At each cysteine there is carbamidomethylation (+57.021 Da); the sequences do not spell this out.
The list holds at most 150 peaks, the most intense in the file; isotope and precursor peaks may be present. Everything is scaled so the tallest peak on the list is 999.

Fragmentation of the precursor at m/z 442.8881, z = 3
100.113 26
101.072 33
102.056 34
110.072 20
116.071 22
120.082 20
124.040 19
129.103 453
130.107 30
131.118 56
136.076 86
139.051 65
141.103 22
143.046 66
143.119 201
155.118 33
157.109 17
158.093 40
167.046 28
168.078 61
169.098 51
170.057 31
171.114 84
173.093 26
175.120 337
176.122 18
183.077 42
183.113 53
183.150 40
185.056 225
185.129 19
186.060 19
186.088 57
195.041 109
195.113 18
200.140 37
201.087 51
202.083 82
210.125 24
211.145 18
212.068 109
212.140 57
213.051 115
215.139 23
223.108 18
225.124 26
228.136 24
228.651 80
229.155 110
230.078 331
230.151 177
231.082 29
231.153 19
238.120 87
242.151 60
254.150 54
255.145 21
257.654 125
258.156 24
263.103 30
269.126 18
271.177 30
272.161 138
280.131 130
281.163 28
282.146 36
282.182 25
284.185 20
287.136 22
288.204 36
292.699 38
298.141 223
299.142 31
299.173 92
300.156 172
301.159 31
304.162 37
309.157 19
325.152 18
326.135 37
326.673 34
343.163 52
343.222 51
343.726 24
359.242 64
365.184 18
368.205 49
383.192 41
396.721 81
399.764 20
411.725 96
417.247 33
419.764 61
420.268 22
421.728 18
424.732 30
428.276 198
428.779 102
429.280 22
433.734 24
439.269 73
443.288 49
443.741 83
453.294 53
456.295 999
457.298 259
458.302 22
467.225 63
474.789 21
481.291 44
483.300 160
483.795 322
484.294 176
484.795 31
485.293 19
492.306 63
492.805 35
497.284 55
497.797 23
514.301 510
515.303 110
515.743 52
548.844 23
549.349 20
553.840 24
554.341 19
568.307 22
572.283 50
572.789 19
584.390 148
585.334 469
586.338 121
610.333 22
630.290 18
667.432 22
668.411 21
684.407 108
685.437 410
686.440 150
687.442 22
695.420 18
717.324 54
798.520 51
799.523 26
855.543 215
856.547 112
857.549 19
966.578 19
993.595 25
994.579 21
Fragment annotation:
ion	m/z
y1	175.120
Y immonium	136.076
y3	467.225
y5	717.324
a4	453.294
b3	368.205
b4	481.291
y1-NH3	158.093
y2	304.162
E immonium	102.056
b5	610.333
y2-NH3	287.136
y4	630.290
y1 iso1	176.122
y1-H2O	157.109
Peptide call: RPNLESYYER (confidence 0.90)
Modified residues: none | Precursor mass error: +4.6 ppm | Backbone bonds with an ion: 7 of 9 | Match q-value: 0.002 | Protein: Ganglioside-induced differentiation-associated protein 1 (Gdap1, D4A5X7) | Position in protein: 337-346 | Protein's organism: Rattus norvegicus

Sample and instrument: Organisms in this study: Mus musculus and Rattus norvegicus. Digestion enzyme: trypsin. The spectra were recorded with HCD fragmentation.